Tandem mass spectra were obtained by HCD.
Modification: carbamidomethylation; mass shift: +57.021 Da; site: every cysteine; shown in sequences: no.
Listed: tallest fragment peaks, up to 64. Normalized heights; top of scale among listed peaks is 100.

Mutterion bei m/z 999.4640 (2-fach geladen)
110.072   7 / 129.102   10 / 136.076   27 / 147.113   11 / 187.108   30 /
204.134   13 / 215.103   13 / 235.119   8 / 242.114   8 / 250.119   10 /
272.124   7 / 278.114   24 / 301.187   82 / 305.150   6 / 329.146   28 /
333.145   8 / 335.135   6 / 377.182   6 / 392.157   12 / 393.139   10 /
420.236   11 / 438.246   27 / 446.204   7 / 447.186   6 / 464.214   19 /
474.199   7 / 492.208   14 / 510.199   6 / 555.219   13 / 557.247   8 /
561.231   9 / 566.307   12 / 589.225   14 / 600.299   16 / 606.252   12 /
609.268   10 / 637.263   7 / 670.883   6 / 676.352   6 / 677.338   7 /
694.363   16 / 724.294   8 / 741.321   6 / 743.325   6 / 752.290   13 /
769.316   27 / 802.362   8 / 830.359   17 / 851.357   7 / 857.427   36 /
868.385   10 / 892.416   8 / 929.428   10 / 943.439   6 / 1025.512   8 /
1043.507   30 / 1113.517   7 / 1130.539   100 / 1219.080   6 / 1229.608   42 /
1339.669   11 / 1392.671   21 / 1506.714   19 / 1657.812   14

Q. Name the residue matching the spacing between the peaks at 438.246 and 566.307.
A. Gap: 128.061 | Match: glutamine (Q) | Residue mass: 128.059

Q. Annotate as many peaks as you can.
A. 147.113 y1 +K; 204.134 y2 +G; 301.187 y3 +P; 438.246 y4 +H; 566.307 y5 +Q; 694.363 y6 +Q; 857.427 y7 +Y; 1043.507 y8 +W; 1130.539 y9 +S; 1229.608 y10 +V; 1392.671 y11 +Y; 1506.714 y12 +N; 892.416 y15(2+) +GGY; 215.103 b2 +DV; 272.124 b3 +G; 329.146 b4 +G; 492.208 b5 +Y; 606.252 b6 +N; 769.316 b7 +Y; 868.385 b8 +V; 129.102 y1-18; 420.236 y4-18; 677.338 y6-17; 1113.517 y9-17; 474.199 b5-18; 589.225 b6-17; 752.290 b7-17; 851.357 b8-17; 187.108 a2; 464.214 a5; 741.321 a7; 235.119 internal HP; 250.119 internal YN-28; 278.114 internal YN; 335.135 internal GYN; 377.182 internal NYV; 392.157 internal GGYN; 557.247 internal YQQH; 110.072 imm. H; 136.076 imm. Y

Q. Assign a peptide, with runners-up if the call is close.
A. DVGGYNYVSWYQQHPGK - confident

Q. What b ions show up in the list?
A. b2, b3, b4, b5, b6, b7 and b8.

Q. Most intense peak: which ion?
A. m/z 1130.539 is assigned as y9, that is, the last 9 residues (SWYQQHPGK), charge 1+.

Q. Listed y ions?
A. y1, y2, y3, y4, y5, y6, y7, y8, y9, y10, y11, y12 and y15.